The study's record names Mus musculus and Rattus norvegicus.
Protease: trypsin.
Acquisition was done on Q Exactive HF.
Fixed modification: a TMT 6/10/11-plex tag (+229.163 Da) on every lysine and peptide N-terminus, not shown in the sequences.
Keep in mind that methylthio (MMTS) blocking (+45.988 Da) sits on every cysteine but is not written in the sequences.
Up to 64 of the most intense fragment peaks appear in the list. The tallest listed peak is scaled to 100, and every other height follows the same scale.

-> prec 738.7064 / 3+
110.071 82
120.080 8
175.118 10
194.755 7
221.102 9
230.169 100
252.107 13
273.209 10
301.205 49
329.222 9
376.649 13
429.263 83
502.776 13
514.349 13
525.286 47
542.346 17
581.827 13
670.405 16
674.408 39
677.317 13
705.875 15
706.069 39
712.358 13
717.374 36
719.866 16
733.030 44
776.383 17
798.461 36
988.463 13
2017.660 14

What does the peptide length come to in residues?
The peptide is 17 residues long.

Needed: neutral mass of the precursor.
(m/z − 1.00728) × 3 = 2213.097 Da.

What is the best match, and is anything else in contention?
- AQLQQHNLEM[+15.9949]VGESTRQ 99%

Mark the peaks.
imm(H) 110.071; cleaved tag 230.169; internal HN 252.107; a1 273.209; b1 301.205; b2 429.263; a3 514.349; b7 2+ 525.286; b3 542.346; b8 2+ 581.827; b4 670.405; y6 677.317; precursor-CH4SO 3+ 717.374; b10 2+ 719.866; precursor-NH3 3+ 733.030; y7 776.383; b5 798.461; y9-CH4SO 988.463

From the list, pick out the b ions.
b1, b2, b3, b4, b5, b7, b8 and b10.